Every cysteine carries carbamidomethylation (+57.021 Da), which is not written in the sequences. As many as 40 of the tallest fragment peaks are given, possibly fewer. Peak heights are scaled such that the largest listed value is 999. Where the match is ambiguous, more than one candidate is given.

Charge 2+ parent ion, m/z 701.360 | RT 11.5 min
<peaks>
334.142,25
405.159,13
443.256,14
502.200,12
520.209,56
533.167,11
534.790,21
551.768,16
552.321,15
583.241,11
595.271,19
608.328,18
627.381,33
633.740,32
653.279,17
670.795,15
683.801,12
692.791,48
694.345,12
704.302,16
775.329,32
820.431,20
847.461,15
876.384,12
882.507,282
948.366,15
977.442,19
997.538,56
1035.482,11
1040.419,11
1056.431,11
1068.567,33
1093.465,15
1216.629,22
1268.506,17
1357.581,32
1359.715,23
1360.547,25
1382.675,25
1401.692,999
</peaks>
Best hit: DAFADPSAPAKPSK
Confidence in the match: high, 90%
Modified residues: none; Molecular formula: C62H96N16O21; Share of listed intensity explained: 29%; Cleavages seen: 6 of 13; Residues the ladder does not order: D1-A2, P6-S7, P9-K14
Annotation: 627.381: y6 | 882.507: y9 +PSA | 997.538: y10 +D | 1068.567: y11 +A | 534.790: y11^2 | 608.328: y12^2 +F | 334.142: b3 +DAF | 520.209: b5 +AD | 704.302: b7 +PS | 775.329: b8 +A | 502.200: b5-H2O | 552.321: int. PSAPAK

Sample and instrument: Sample from Phytophthora nicotianae. The sample: material: zoospore flagella membrane fraction; time: zoospore stage; medium: V8 liquid medium, then 2% water agar for 7 days, zoospores released in water; extract: membrane-enriched (Mem-PER), SDS-PAGE gel band in-gel tryptic digest. Digestion enzyme: trypsin. MS instrument: timsTOF Pro.